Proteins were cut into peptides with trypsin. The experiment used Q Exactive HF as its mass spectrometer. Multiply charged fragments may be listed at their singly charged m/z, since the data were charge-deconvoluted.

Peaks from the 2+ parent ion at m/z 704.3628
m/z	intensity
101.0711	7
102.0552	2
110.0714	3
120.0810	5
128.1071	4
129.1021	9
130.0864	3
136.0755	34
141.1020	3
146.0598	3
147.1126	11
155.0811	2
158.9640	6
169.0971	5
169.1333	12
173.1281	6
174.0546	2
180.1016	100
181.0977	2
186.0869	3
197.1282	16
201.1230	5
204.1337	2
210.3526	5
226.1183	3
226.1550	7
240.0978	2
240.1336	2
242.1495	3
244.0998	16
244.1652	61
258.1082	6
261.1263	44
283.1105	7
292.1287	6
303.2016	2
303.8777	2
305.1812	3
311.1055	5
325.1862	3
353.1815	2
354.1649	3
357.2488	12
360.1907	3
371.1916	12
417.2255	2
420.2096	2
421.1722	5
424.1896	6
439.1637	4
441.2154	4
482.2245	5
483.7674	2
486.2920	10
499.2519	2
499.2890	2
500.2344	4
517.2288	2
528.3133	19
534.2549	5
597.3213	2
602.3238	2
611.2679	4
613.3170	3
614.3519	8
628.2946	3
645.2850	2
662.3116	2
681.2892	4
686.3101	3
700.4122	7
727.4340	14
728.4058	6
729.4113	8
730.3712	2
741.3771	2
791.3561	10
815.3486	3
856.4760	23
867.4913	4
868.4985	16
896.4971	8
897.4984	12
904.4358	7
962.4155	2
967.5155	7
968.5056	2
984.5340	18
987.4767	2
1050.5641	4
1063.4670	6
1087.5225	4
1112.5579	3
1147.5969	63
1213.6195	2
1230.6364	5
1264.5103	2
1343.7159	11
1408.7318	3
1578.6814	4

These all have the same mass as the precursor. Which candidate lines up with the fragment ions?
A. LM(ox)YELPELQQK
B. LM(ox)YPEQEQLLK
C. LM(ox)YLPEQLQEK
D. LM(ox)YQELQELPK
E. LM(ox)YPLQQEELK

LM(ox)YQELQELPK, candidate D. Match counts for b and y ions: 5 for A, 5 for B, 5 for C, 12 for D and 5 for E.

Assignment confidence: very strong, 99%
Assigned peaks: 101.0711 (imm Q); 102.0552 (imm E); 129.1021 (y1-18); 130.0864 (y1-17); 136.0755 (imm Y); 147.1126 (y1); 197.1282 (b2-64); 226.1550 (y2-18); 240.0978 (internal-QE-18); 242.1495 (internal-LQ); 244.1652 (y2); 258.1082 (internal-QE); 261.1263 (b2); 283.1105 (internal-M(ox)Y-28); 292.1287 (internal-YQ); 311.1055 (internal-M(ox)Y); 353.1815 (internal-QEL-18); 357.2488 (y3); 360.1907 (b3-64); 371.1916 (internal-QEL); 421.1722 (internal-YQE); 424.1896 (b3); 439.1637 (internal-M(ox)YQ); 483.7674 (y8-18^2); 486.2920 (y4); 499.2519 (internal-QELQ); 500.2344 (internal-ELQE); 534.2549 (internal-YQEL); 597.3213 (y5-17); 614.3519 (y5); 681.2892 (b5); 727.4340 (y6); 730.3712 (b6-64); 856.4760 (y7); 967.5155 (y8-17); 984.5340 (y8); 987.4767 (b8-64); 1147.5969 (y9); 1230.6364 (y10-64)